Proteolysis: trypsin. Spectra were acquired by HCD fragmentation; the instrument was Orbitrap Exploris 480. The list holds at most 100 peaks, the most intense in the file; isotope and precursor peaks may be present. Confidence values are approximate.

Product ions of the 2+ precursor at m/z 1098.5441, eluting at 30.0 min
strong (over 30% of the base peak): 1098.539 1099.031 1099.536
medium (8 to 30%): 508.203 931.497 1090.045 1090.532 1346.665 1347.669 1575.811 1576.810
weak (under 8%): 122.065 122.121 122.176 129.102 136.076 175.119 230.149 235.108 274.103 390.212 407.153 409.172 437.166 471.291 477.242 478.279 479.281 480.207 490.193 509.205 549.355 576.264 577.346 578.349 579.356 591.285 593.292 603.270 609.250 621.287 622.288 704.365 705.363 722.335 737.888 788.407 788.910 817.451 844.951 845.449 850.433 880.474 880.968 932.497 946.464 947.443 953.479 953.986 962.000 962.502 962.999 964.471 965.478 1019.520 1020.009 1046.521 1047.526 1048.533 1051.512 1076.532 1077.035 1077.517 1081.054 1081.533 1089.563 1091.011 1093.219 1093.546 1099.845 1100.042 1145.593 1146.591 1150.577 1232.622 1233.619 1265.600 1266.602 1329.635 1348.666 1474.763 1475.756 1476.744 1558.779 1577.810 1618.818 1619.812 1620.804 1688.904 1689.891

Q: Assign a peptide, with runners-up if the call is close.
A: TGDYAITKNSVDNLLNSTNR (confidence 99%)

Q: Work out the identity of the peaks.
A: immonium Y 136.076, y1 175.119, internal TK 230.149, internal YA 235.108, b3 274.103, y3 390.212, a4 409.172, b4 437.166, y4 477.242, a5 480.207, b5-H2O 490.193, b5 508.203, b5 M+1 509.205, y5 591.285, a6 593.292, b6-H2O 603.270, b6 621.287, b6 M+1 622.288, y6 704.365, y6 M+1 705.363, b7 722.335, y13++ 737.888, y14++ 788.407, y14++ M+1 788.910, y7 817.451, y15++ 844.951, y15++ M+1 845.449, b8 850.433, y16++ 880.474, y16++ M+1 880.968, y8 931.497, y8 M+1 932.497, b9-H2O 946.464, b9-NH3 947.443, y17-NH3++ 953.479, y17-NH3++ M+1 953.986, y17++ 962.000, y17++ M+1 962.502, y17++ M+2 962.999, b9 964.471, b9 M+1 965.478, y18++ 1019.520, y9 1046.521, y9 M+1 1047.526, y9 M+2 1048.533, b10 1051.512, precursor-NH3++ 1090.045, y10 1145.593, y10 M+1 1146.591, b11 1150.577, y11 1232.622, y11 M+1 1233.619, b12 1265.600, b12 M+1 1266.602, y12-NH3 1329.635, y12 1346.665, y12 M+1 1347.669, y12 M+2 1348.666, y13 1474.763, y13 M+1 1475.756, y14-NH3 1558.779, y14 1575.811, y14 M+1 1576.810, y14 M+2 1577.810, y15 1688.904